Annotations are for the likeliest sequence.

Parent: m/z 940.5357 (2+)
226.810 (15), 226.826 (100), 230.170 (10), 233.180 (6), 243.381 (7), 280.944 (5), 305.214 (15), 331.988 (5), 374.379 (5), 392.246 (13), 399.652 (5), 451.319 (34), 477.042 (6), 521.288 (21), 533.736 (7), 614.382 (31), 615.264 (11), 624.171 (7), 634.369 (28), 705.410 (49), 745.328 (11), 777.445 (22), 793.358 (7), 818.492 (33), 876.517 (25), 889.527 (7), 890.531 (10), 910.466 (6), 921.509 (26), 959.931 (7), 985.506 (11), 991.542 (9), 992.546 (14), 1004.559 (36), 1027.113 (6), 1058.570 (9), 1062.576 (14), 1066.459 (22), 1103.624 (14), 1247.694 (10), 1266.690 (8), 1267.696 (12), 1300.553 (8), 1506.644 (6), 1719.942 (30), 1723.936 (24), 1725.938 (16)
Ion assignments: 451.319 [y1 +K(tmtpro)]; 614.382 [y2 +Y]; 777.445 [y3 +Y]; 876.517 [y4 +V]; 991.542 [y5 +D]; 1062.576 [y6 +A]; 392.246 [b1 +(tmtpro)-S]; 521.288 [b2 +E]; 634.369 [b3 +L]; 705.410 [b4 +A]; 818.492 [b5 +I]; 889.527 [b6 +A]; 1004.559 [b7 +D]; 1103.624 [b8 +V]; 1266.690 [b9 +Y]; 305.214 [intact tag]; 1267.696 [b9 isotope]
Top hit: (tmtpro)-SELAIADVYYK(tmtpro)
Assignment confidence: almost certain, 99%
Formula: C75[13C]14H140N14[15N]4O25
Theoretical neutral mass: 1879.0588 Da
Precursor mass error: -1.0 ppm
Intensity explained: 47%
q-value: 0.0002
Source protein: Competence protein ComL (comL, Q6MRG1)
Residues: 69-79
Observed mass: 1879.057 Da

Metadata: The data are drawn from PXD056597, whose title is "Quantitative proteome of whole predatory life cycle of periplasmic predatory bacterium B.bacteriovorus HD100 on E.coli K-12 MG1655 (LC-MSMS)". The sample was sourced from Bdellovibrio bacteriovorus HD100. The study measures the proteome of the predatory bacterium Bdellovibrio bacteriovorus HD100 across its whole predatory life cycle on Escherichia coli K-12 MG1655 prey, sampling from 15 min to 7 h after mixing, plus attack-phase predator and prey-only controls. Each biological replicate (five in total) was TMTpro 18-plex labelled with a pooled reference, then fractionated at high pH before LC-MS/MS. Sample details: strain: HD100 and K-12 MG1655; material: cell pellet; genotype: wild type; medium: Ca/HEPES buffer. Proteolysis was carried out with trypsin. MS instrument: Orbitrap Fusion Lumos.